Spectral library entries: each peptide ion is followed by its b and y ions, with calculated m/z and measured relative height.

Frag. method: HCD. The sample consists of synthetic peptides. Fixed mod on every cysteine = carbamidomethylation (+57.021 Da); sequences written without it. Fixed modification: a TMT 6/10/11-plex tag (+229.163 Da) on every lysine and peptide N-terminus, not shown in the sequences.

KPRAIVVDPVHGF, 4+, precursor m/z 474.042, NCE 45
166.086 (Intensität 16.00) <y1>
223.108 (Intensität 6.00) <y2>
280.866 (Intensität 11.00) <b3 3+>
294.218 (Intensität 9.00) <b1 2+>
304.545 (Intensität 6.00) <b4 3+>
342.239 (Intensität 13.00) <b5 3+>
360.167 (Intensität 22.00) <y3>
375.262 (Intensität 15.00) <b6 3+>
408.285 (Intensität 11.00) <b7 3+>
420.795 (Intensität 8.00) <b3 2+>
446.627 (Intensität 100.00) <b8 3+>
456.313 (Intensität 8.00) <b4 2+>
478.978 (Intensität 1.00) <b9 3+>
512.855 (Intensität 21.00) <b5 2+>
556.288 (Intensität 2.00) <y5>
562.389 (Intensität 33.01) <b6 2+>
587.428 (Intensität 6.00) <b1>
611.924 (Intensität 11.00) <b7 2+>
669.437 (Intensität 93.02) <b8 2+>
717.964 (Intensität 2.00) <b9 2+>
1024.703 (Intensität 1.00) <b5>

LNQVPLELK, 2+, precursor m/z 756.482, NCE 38
343.254 (Intensität 43.99) <b1>
376.276 (Intensität 54.98) <y1>
414.773 (Intensität 2.00) <y5 2+>
457.297 (Intensität 35.01) <b2>
489.360 (Intensität 37.99) <y2>
585.356 (Intensität 100.00) <b3>
618.402 (Intensität 16.00) <y3>
684.424 (Intensität 58.01) <b4>
731.486 (Intensität 5.00) <y4>
781.477 (Intensität 2.00) <b5>
828.539 (Intensität 93.02) <y5>
894.561 (Intensität 4.00) <b6>
927.608 (Intensität 9.00) <y6>
1023.604 (Intensität 8.00) <b7>
1055.666 (Intensität 2.00) <y7>
1136.688 (Intensität 3.00) <b8>
1169.709 (Intensität 6.00) <y8>

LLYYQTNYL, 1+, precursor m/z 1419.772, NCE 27
295.165 (Intensität 1.00) <y2>
343.254 (Intensität 31.01) <b1>
456.338 (Intensität 60.99) <b2>
510.256 (Intensität 2.00) <y4>
619.402 (Intensität 95.02) <b3>
638.314 (Intensität 3.00) <y5>
782.465 (Intensität 83.98) <b4>
801.378 (Intensität 4.00) <y6>
910.524 (Intensität 100.00) <b5>
964.441 (Intensität 3.00) <y7>
1011.571 (Intensität 56.98) <b6>
1077.525 (Intensität 3.00) <y8>
1125.614 (Intensität 66.02) <b7>
1288.677 (Intensität 70.02) <b8>

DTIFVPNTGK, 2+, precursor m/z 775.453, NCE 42
345.197 (Intensität 52.00) <b1>
376.276 (Intensität 23.00) <y1>
433.297 (Intensität 26.00) <y2>
446.245 (Intensität 87.01) <b2>
534.345 (Intensität 22.00) <y3>
559.329 (Intensität 89.01) <b3>
648.388 (Intensität 12.00) <y4>
706.397 (Intensität 93.02) <b4>
745.441 (Intensität 100.00) <y5>
805.466 (Intensität 21.00) <b5>
844.509 (Intensität 9.00) <y6>
991.577 (Intensität 5.00) <y7>
1205.709 (Intensität 1.00) <y9>

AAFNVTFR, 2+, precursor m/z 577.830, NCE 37
175.119 (Intensität 91.99) <y1>
301.207 (Intensität 24.00) <b1>
322.187 (Intensität 8.00) <y2>
372.244 (Intensität 26.00) <b2>
423.235 (Intensität 6.00) <y3>
519.313 (Intensität 35.01) <b3>
522.303 (Intensität 5.00) <y4>
633.356 (Intensität 100.00) <b4>
636.346 (Intensität 11.00) <y5>
732.424 (Intensität 42.99) <b5>
783.415 (Intensität 18.99) <y6>
833.472 (Intensität 34.01) <b6>
854.452 (Intensität 32.01) <y7>

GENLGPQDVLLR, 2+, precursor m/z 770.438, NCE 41
175.119 (Intensität 87.01) <y1>
287.192 (Intensität 18.01) <b1>
288.203 (Intensität 12.00) <y2>
401.287 (Intensität 13.00) <y3>
416.234 (Intensität 35.01) <b2>
500.355 (Intensität 100.00) <y4>
530.277 (Intensität 75.00) <b3>
643.361 (Intensität 47.00) <b4>
700.383 (Intensität 81.98) <b5>
743.441 (Intensität 1.00) <y6>
797.435 (Intensität 1.00) <b6>
840.494 (Intensität 12.00) <y7>
897.515 (Intensität 26.00) <y8>
925.494 (Intensität 6.00) <b7>
1010.599 (Intensität 9.00) <y9>
1040.521 (Intensität 50.00) <b8>
1124.642 (Intensität 11.00) <y10>
1139.589 (Intensität 9.00) <b9>
1252.673 (Intensität 4.00) <b10>
1253.685 (Intensität 4.00) <y11>

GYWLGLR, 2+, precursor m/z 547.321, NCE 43
175.119 (Intensität 100.00) <y1>
287.192 (Intensität 27.00) <b1>
288.203 (Intensität 6.00) <y2>
345.224 (Intensität 12.00) <y3>
450.255 (Intensität 79.98) <b2>
458.309 (Intensität 13.00) <y4>
636.334 (Intensität 99.02) <b3>
644.388 (Intensität 12.00) <y5>
749.418 (Intensität 30.00) <b4>
806.440 (Intensität 62.99) <b5>
807.451 (Intensität 28.00) <y6>

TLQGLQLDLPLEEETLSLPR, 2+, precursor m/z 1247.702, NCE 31
272.172 (Intensität 26.32) <y2>
331.218 (Intensität 26.32) <b1>
444.302 (Intensität 31.57) <b2>
472.288 (Intensität 15.78) <y4>
572.361 (Intensität 42.11) <b3>
585.372 (Intensität 5.26) <y5>
629.382 (Intensität 21.06) <b4>
686.420 (Intensität 15.78) <y6>
742.466 (Intensität 42.11) <b5>
815.462 (Intensität 5.26) <y7>
870.525 (Intensität 36.84) <b6>
944.505 (Intensität 10.53) <y8>
983.609 (Intensität 26.32) <b7>
1098.636 (Intensität 100.00) <b8>
1211.720 (Intensität 47.36) <b9>
1283.684 (Intensität 52.64) <y11>
1396.768 (Intensität 57.91) <y12>
1511.795 (Intensität 15.78) <y13>
1624.879 (Intensität 15.78) <y14>
1923.043 (Intensität 5.26) <y17>

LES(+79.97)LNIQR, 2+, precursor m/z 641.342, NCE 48
175.119 (Intensität 100.00) <y1>
303.178 (Intensität 18.99) <y2>
343.254 (Intensität 68.99) <b1>
416.262 (Intensität 14.00) <y3>
472.297 (Intensität 52.98) <b2>
530.305 (Intensität 8.00) <y4>
643.389 (Intensität 7.00) <y5>

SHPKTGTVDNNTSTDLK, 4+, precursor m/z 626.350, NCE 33
376.276 (Intensität 93.99) <y1>
422.924 (Intensität 10.00) <b8 3+>
454.261 (Intensität 16.00) <b2>
454.790 (Intensität 13.00) <b4 2+>
461.266 (Intensität 21.00) <b9 3+>
489.360 (Intensität 91.99) <y2>
499.280 (Intensität 43.99) <b10 3+>
505.313 (Intensität 8.00) <b5 2+>
533.824 (Intensität 9.00) <b6 2+>
537.295 (Intensität 100.00) <b11 3+>
551.314 (Intensität 7.00) <b3>
570.977 (Intensität 52.98) <b12 3+>
584.348 (Intensität 17.00) <b7 2+>
599.988 (Intensität 11.00) <b13 3+>
604.387 (Intensität 74.02) <y3>
633.882 (Intensität 30.00) <b8 2+>
672.013 (Intensität 21.00) <b15 3+>
691.396 (Intensität 52.00) <b9 2+>
705.434 (Intensität 79.98) <y4>
748.417 (Intensität 52.98) <b10 2+>
792.466 (Intensität 75.98) <y5>
805.439 (Intensität 72.02) <b11 2+>
855.962 (Intensität 18.01) <b12 2+>
893.514 (Intensität 12.00) <y6>
899.478 (Intensität 11.00) <b13 2+>
1007.516 (Intensität 9.00) <b15 2+>

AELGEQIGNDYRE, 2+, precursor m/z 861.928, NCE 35
301.207 (Intensität 18.99) <b1>
430.250 (Intensität 30.00) <b2>
467.225 (Intensität 100.00) <y3>
543.334 (Intensität 15.00) <b3>
600.355 (Intensität 10.00) <b4>
729.398 (Intensität 18.99) <b5>
753.316 (Intensität 7.00) <y6>
788.402 (Intensität 8.00) <b12 2+>
857.457 (Intensität 29.00) <b6>
866.400 (Intensität 4.00) <y7>
970.541 (Intensität 11.00) <b7>
994.459 (Intensität 6.00) <y8>
1027.562 (Intensität 3.00) <b8>
1180.523 (Intensität 11.00) <y10>
1256.632 (Intensität 22.00) <b10>
1293.607 (Intensität 7.00) <y11>
1422.650 (Intensität 3.00) <y12>

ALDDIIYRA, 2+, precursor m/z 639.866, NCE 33
246.156 (Intensität 4.00) <y2>
301.207 (Intensität 18.01) <b1>
409.219 (Intensität 5.00) <y3>
414.291 (Intensität 9.00) <b2>
522.303 (Intensität 4.00) <y4>
529.318 (Intensität 47.00) <b3>
595.343 (Intensität 41.99) <b8 2+>
635.388 (Intensität 83.01) <y5>
644.345 (Intensität 100.00) <b4>
750.414 (Intensität 35.01) <y6>
757.429 (Intensität 35.01) <b5>
865.441 (Intensität 7.00) <y7>
870.513 (Intensität 32.01) <b6>
978.525 (Intensität 10.00) <y8>
1033.577 (Intensität 6.00) <b7>

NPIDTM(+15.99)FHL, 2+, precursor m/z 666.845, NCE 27
269.161 (Intensität 49.00) <y2>
344.213 (Intensität 22.00) <b1>
416.229 (Intensität 12.00) <y3>
554.350 (Intensität 5.00) <b3>
563.265 (Intensität 2.00) <y4>
601.297 (Intensität 100.00) <b8 2+>
664.312 (Intensität 26.00) <y5>
669.377 (Intensität 38.99) <b4>
770.425 (Intensität 5.00) <b5>
779.339 (Intensität 4.00) <y6>
917.460 (Intensität 17.00) <b6>
989.476 (Intensität 12.00) <y8>
1064.528 (Intensität 33.01) <b7>